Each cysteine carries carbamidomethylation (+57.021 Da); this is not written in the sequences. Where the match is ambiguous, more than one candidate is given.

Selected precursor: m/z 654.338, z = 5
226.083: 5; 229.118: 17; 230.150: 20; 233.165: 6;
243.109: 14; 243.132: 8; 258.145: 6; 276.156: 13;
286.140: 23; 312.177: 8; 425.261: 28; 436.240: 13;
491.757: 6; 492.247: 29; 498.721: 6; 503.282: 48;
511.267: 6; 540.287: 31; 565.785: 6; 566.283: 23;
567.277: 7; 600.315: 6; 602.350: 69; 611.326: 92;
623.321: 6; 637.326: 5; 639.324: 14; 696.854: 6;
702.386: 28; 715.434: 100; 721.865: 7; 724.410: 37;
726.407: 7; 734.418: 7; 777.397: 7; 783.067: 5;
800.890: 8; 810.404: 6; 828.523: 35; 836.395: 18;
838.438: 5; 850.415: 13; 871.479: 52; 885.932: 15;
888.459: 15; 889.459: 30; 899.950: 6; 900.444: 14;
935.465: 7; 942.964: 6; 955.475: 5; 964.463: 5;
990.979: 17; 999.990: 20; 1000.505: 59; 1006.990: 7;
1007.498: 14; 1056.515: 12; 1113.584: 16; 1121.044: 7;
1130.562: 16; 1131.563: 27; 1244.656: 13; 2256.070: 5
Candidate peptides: {"GVEVVSDVHPDHAHILSYQALEFLADLHR": "90%"}
PTMs: none
Calculated monoisotopic mass: 3266.6473 Da
Bond coverage: 10 of 28
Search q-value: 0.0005
Source protein: Malate synthase (NEMVEDRAFT_v1g160432, A7RM90)
Location: 8-36
Species: Nematostella vectensis
Precursor neutral mass: 3266.654 Da
Peak annotations:
| m/z | ion |
|---|---|
| 258.145 | a3 |
| 286.140 | b3 |
| 312.177 | y2 |
| 425.261 | y3 |
| 436.240 | y7(2+) |
| 491.757 | y8-H2O(2+) |
| 492.247 | y8-NH3(2+) |
| 503.282 | internal LEFL |
| 540.287 | y4 |
| 611.326 | y5 |
| 724.410 | y6 |
| 838.438 | y14(2+) |
| 871.479 | y7 |
| 1000.505 | y8 |
| 1113.584 | y9 |

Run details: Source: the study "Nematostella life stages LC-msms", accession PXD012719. Sample species: Nematostella vectensis. The digestion used trypsin. Peptides were fragmented with HCD and the spectra were recorded on Q Exactive.